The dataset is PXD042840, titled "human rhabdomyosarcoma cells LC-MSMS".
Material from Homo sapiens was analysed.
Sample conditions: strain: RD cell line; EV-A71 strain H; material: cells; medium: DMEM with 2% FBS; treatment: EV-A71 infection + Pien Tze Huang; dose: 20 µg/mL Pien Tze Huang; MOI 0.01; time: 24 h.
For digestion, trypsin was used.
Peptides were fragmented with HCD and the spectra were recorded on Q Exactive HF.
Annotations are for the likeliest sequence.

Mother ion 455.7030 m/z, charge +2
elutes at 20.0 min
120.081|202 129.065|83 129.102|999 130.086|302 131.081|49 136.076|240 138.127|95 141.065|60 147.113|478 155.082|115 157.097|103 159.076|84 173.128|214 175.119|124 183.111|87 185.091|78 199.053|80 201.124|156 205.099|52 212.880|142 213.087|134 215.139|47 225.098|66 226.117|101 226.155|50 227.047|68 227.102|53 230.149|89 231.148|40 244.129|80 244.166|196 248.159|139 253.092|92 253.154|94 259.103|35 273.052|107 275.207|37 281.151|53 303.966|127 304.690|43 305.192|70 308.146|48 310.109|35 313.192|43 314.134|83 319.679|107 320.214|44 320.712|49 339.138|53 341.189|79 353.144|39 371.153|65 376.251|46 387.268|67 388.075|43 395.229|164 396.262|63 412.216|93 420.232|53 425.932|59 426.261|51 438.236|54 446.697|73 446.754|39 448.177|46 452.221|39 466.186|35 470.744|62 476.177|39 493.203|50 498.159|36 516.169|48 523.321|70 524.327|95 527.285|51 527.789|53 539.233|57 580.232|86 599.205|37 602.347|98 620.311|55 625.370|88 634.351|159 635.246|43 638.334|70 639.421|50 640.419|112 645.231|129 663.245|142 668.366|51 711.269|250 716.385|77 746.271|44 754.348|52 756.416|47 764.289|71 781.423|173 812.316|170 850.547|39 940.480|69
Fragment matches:
120.08,immonium F
129.10,y1-H2O
130.09,y1-NH3
147.11,y1
230.15,y2-H2O
248.16,y2
273.05,b2
319.68,y5(2+)
388.08,b3
395.23,y3
446.70,precursor-H2O(2+)
498.16,b4-H2O
516.17,b4
523.32,y4
635.25,a5
645.23,b5-H2O
663.25,b5
746.27,b6-H2O
764.29,b6
Best hit: C(pyrocam)EDKFTK (prob. 0.70)
Precursor neutral mass: 909.391 Da